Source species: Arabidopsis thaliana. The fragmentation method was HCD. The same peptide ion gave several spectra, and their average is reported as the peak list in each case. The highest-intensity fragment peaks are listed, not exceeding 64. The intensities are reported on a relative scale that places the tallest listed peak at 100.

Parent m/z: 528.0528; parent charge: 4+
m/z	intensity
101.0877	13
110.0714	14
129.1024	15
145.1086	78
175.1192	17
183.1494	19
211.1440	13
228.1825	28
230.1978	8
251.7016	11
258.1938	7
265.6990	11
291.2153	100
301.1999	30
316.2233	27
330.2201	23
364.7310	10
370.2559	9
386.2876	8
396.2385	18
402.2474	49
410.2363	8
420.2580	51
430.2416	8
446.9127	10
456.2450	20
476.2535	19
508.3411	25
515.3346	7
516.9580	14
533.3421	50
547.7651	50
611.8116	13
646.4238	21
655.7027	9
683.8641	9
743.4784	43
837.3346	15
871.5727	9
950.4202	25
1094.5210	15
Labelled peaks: 145.1086: cleaved tag, 183.1494: internal-PL-CO, 211.1440: internal-PL, 230.1978: a1, 258.1938: b1, 265.6990: b2²⁺, 291.2153: y1, 330.2201: b3²⁺, 370.2559: internal-K(itraq4)P, 402.2474: y2-H2O, 410.2363: b4²⁺, 420.2580: y2, 456.2450: b7³⁺, 508.3411: y6²⁺, 515.3346: y3-H2O, 533.3421: y3, 547.7651: b6²⁺, 646.4238: y4, 683.8641: b7²⁺, 743.4784: y5, 1094.5210: b6
Shortlist:
1. (itraq4)-LK(itraq4)EC(cam)C(cam)DK(itraq4)PLLEK(itraq4): firm, 99%
Modified residues: an iTRAQ 4-plex tag on the N-terminus, an iTRAQ 4-plex tag on K2, carbamidomethylation on C4, carbamidomethylation on C5, an iTRAQ 4-plex tag on K7 and an iTRAQ 4-plex tag on K12
Formula: C81[13C]12H161N21[15N]4O25S2
Theoretical neutral mass: 2108.1821 Da
Order not fixed by the main ion series: C5-D6